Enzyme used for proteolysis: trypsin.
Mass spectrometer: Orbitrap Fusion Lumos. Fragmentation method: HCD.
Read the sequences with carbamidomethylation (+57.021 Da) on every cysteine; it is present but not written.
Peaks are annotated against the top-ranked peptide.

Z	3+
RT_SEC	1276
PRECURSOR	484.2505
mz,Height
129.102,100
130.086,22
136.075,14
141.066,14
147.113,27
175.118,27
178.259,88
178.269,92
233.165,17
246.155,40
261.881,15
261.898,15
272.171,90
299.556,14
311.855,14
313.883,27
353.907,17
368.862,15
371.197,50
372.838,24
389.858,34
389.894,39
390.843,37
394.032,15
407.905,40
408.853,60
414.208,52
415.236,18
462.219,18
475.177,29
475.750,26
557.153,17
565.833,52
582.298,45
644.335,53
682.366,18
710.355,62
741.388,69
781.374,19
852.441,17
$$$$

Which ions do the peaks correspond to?
175.118: y1, 246.155: y2, 371.197: y7++, 414.208: b3, 582.298: b5, 644.335: y6, 682.366: a6, 710.355: b6, 741.388: y7

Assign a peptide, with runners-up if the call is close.
- RQEPAQPPVSDAR (very strong, 99%)

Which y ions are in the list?
y1, y2, y6 and y7.

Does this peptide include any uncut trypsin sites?
n = 1; after R1.